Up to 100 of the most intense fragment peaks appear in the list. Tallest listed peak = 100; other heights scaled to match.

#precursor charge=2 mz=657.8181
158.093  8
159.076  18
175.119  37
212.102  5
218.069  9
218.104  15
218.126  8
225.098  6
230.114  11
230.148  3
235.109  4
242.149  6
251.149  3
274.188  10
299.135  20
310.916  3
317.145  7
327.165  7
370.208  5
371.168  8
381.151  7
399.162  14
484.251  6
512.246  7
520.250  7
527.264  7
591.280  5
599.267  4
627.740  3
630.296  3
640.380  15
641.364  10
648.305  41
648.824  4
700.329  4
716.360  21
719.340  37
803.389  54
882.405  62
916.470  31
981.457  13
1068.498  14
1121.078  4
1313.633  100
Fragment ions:
- y1-NH3, 158.09
- y1, 175.12
- y2, 274.19
- a4, 371.17
- b4-H2O, 381.15
- b4, 399.16
- a5, 484.25
- b5, 512.25
- y9 2+, 527.26
- y6, 716.36
- y7, 803.39
- y8, 916.47
Matches: {"SSSHLSPSEEVR": "99%"}
PTMs: none; Chemical formula: C53H87N17O22; Theoretical neutral mass: 1313.6212 Da; Precursor error: +0.4 ppm; Share of listed intensity explained: 31%; Cleavages seen: 6 of 11; Organism: Homo sapiens

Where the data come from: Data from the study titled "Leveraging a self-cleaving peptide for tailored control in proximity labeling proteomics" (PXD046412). The sample material stems from Homo sapiens. Cleaved with trypsin. Note that the instrument was Q Exactive HF. Fragment m/z values are singly charged equivalents where a charge could be assigned, and as recorded otherwise.